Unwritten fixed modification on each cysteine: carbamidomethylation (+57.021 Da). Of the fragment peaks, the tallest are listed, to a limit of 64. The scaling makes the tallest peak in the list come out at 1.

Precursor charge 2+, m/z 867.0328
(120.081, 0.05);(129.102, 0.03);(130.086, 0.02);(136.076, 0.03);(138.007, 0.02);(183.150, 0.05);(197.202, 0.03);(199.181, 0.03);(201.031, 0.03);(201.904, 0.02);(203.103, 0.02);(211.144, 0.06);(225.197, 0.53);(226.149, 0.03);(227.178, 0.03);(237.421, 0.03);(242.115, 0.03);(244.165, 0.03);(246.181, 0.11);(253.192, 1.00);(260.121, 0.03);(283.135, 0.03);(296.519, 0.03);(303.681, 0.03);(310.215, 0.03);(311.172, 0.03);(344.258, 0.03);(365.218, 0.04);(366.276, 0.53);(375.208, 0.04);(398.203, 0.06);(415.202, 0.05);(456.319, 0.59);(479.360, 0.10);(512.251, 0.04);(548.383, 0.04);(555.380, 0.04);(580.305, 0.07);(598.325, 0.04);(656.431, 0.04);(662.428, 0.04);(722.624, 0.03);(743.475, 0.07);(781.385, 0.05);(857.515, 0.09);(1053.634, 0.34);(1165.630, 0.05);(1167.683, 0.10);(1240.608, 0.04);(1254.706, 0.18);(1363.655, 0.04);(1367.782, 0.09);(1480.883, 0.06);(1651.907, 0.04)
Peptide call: [Delta:H(2)C(2)]-LLIISNPVNSTVPIVK, highly likely
Modified residues: an acetaldehyde adduct on the N-terminus
Precursor error: +0.7 ppm
Organism: Gibberella zeae
Stretches of unproven order: L1-L2, P7-V8, P13-I14, V15-K16
Peak identities: 129.10 y1-H2O, 130.09 y1-NH3, 183.15 int(PI-CO), 199.18 int(LI-CO), 211.14 int(PI), 225.20 a2, 227.18 int(LI), 246.18 y2, 253.19 b2, 310.22 int(VPI), 311.17 int(NPV), 366.28 b3, 398.20 int(SNPV), 456.32 y4, 479.36 b4, 548.38 b5-H2O, 555.38 y5, 598.33 int(PVNSTV), 656.43 y6, 662.43 b6-H2O, 743.48 y7, 857.52 y8, 1053.63 y10, 1167.68 y11, 1254.71 y12, 1367.78 y13, 1480.88 y14

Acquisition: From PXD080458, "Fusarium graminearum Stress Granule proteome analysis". Taxon: Fusarium graminearum. Experimental condition: extract: stress granule-enriched fraction. The peptides result from digestion with trypsin. Recorded on Q Exactive.